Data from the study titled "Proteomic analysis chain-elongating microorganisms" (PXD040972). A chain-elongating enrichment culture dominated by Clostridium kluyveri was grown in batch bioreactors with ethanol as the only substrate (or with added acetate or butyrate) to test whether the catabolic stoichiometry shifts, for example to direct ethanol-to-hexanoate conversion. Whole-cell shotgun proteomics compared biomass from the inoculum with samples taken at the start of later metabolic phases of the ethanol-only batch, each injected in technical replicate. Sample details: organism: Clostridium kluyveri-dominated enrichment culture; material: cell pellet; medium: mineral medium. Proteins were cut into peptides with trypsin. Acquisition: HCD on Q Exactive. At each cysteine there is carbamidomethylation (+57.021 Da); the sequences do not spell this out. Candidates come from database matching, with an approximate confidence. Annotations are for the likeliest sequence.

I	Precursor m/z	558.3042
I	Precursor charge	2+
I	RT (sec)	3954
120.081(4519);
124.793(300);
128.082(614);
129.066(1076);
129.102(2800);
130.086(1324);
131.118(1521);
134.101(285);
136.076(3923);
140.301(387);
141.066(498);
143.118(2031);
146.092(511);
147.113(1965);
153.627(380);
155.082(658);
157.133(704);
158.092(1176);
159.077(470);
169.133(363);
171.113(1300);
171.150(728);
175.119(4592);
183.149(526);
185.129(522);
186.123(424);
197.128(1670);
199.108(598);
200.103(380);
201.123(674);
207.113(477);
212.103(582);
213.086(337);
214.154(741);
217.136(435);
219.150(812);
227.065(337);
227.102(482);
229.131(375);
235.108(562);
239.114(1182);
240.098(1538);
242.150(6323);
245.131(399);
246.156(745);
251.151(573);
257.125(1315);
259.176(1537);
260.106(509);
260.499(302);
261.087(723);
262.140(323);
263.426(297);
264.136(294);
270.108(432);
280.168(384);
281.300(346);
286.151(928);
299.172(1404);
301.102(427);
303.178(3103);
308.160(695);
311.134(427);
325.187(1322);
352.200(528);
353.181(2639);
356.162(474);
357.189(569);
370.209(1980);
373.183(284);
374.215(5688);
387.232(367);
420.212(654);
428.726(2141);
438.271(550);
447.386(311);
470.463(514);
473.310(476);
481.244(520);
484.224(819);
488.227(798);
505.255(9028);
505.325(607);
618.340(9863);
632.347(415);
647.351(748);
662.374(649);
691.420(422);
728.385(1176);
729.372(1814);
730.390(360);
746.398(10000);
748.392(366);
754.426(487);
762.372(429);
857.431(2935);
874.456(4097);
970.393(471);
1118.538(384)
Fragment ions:
* 129.066 = b(2)
* 143.118 = int(GL-CO)
* 158.092 = y(1)-NH3
* 171.113 = int(GL)
* 175.119 = y(1)
* 200.103 = int(AGA)
* 214.154 = a(3)
* 217.136 = int(LM-CO)
* 229.131 = y(2)-NH3
* 242.150 = b(3)
* 245.131 = int(LM)
* 246.156 = y(2)
* 257.125 = int(QQ)
* 260.106 = int(MAG)
* 286.151 = y(3)-NH3
* 299.172 = int(GLQ)
* 303.178 = y(3)
* 352.200 = b(4)-H2O
* 353.181 = b(4)-NH3
* 357.189 = y(4)-NH3
* 370.209 = b(4)
* 374.215 = y(4)
* 481.244 = b(5)-NH3
* 488.227 = y(5)-NH3
* 505.255 = y(5)
* 618.340 = y(6)
* 729.372 = y(7)-NH3
* 746.398 = y(7)
* 857.431 = y(8)-NH3
* 874.456 = y(8)
Peptide: AGLQQLMAGAR
Assignment confidence: 0.99
Chemical formula: C46H82N16O14S
Calculated monoisotopic mass: 1114.5917 Da
Share of listed intensity explained: 59%
Bonds covered: 9 of 10
Observed mass: 1114.594 Da
Residues the ladder does not order: A1-G2